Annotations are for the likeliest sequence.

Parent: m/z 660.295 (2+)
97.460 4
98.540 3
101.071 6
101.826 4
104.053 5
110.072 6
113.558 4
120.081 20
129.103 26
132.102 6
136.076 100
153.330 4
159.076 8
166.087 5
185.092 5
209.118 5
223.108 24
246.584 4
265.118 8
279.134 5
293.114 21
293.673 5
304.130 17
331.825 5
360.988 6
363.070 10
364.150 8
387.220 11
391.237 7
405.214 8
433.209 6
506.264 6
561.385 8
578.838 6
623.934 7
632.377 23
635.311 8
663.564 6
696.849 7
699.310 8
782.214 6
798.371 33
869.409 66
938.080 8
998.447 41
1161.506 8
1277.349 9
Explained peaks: 391.237 [y3 +LMK], 506.264 [y4 +D], 635.311 [y5 +E], 798.371 [y6 +Y], 869.409 [y7 +A], 998.447 [y8 +E], 1161.506 [y9 +Y], 159.076 [b2 +AS], 129.103 [y1-H2O], 304.130 [b3-H2O], 265.118 [internal YE-CO], 293.114 [internal YE], 364.150 [internal YEA], 104.053 [imm M], 136.076 [imm Y]
Match: ASYEAYEDLMK
Confidence: confident
Calculated monoisotopic mass: 1318.5751 Da; Bonds covered: 7 of 10; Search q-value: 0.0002; Protein: Tyrosine-protein phosphatase non-receptor type 23 (PTPN23, Q9H3S7); Residues: 660-670; Species: Homo sapiens; Measured neutral mass: 1318.575 Da

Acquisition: Taxonomy: Homo sapiens. Experimental condition: material: ovarian tumor tissue; clinical group: high-grade serous ovarian carcinoma; extract: MHC class I immunoprecipitated peptides (W6/32). The peptides under study were measured in the absence of a protease digestion step. The instrument was Q Exactive HF.